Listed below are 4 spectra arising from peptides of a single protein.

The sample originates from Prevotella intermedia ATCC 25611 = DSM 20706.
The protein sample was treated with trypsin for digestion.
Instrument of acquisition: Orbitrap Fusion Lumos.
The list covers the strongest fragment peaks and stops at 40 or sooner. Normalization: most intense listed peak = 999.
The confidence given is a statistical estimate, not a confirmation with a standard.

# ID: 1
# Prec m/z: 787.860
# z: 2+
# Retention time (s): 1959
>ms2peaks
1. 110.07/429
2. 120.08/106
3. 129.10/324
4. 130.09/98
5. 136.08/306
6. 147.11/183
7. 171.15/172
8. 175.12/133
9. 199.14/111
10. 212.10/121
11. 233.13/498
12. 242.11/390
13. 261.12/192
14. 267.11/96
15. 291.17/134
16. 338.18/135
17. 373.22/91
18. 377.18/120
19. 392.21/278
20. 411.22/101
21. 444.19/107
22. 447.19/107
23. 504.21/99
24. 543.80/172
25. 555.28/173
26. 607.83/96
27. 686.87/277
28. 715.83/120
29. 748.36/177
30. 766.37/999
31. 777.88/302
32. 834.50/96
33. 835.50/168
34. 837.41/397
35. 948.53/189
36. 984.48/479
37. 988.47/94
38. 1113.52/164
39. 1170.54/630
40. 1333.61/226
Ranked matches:
1. SGPYGEFAPNYTSGK | high
Matched peaks: 120.08 imm(F), 129.10 y1-H2O, 130.09 y1-NH3, 136.08 imm(Y), 147.11 y1, 212.10 internal PN, 233.13 internal PY-CO, 242.11 b3, 261.12 internal PY, 291.17 y3, 392.21 y4, 444.19 b5-H2O, 447.19 internal PYGE, 555.28 y5, 715.83 y13++, 748.36 y7-H2O, 766.37 y7, 837.41 y8, 984.48 y9, 1113.52 y10, 1170.54 y11, 1333.61 y12

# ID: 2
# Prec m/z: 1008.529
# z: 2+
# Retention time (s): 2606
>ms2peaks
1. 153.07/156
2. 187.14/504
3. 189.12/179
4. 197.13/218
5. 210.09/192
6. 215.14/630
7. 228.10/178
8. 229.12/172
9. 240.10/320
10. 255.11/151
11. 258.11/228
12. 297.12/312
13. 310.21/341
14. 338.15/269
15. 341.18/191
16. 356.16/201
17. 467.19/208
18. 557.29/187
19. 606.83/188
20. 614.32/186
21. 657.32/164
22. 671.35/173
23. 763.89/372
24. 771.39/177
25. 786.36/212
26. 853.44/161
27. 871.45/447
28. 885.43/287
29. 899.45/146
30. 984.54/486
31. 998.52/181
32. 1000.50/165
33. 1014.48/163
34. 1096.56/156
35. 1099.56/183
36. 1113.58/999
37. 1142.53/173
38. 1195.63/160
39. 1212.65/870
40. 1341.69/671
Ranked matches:
1. ITINGDKELEVEQGSTILG | high
Matched peaks: 187.14 a2, 189.12 y2, 197.13 b2-H2O, 215.14 b2, 229.12 internal EV, 240.10 internal EQ-H2O, 258.11 internal EQ, 310.21 b3-H2O, 557.29 b10++, 606.83 b11++, 614.32 b6, 671.35 b12++, 763.89 b14++, 853.44 b8-H2O, 871.45 b8, 984.54 b9, 1096.56 b10-NH3, 1113.58 b10, 1195.63 b11-NH3, 1212.65 b11, 1341.69 b12

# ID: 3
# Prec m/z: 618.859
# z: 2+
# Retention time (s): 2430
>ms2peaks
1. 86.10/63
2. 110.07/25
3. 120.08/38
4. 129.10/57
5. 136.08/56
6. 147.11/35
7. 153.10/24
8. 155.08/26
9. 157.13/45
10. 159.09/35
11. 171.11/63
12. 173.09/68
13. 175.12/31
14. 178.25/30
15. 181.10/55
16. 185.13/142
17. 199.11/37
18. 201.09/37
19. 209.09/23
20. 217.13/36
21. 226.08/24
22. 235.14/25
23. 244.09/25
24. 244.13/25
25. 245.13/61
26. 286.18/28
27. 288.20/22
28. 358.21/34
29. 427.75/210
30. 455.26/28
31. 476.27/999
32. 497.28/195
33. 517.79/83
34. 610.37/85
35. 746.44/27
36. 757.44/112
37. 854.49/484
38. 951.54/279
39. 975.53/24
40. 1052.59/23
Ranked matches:
1. IATPPFLPRPQ | high
Matched peaks: 86.10 imm(L/I), 120.08 imm(F), 155.08 internal AT-H2O, 157.13 a2, 171.11 internal TP-CO, 173.09 internal AT, 181.10 internal TP-H2O, 185.13 b2, 199.11 internal TP, 217.13 internal PF-CO, 244.13 y2, 245.13 internal PF, 286.18 b3, 358.21 internal PFL, 427.75 y7++, 455.26 internal PPFL, 476.27 y8++, 497.28 y4, 517.79 y9-H2O++, 610.37 y5, 757.44 y6, 854.49 y7, 951.54 y8, 1052.59 y9

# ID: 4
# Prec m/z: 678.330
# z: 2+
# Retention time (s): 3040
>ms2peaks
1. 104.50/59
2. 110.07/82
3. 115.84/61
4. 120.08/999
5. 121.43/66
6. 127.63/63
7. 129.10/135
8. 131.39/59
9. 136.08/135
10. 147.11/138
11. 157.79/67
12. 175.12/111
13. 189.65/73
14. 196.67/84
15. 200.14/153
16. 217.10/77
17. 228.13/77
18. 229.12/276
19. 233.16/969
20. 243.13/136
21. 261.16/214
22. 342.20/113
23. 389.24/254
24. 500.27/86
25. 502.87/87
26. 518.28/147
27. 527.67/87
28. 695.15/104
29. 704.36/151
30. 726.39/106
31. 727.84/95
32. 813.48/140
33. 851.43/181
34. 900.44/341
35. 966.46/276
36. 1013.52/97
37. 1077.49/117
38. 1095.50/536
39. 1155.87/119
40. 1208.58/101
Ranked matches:
1. FLEDFWELEK | high
Matched peaks: 120.08 imm(F), 129.10 y1-H2O, 147.11 y1, 233.16 a2, 243.13 internal LE, 261.16 b2, 389.24 y3, 500.27 y4-H2O, 518.28 y4, 704.36 y5, 851.43 y6, 966.46 y7, 1077.49 y8-H2O, 1095.50 y8, 1208.58 y9

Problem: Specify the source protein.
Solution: Na(+)-translocating NADH-quinone reductase subunit F (nqrF, A0A2A6EE71).

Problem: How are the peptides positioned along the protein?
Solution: ITINGDKELEVEQGSTILG (38-56), IATPPFLPRPQ (234-244), SGPYGEFAPNYTSGK (271-285), FLEDFWELEK (331-340).

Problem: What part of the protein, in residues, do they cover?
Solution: 13% of the sequence (55 out of 422 residues).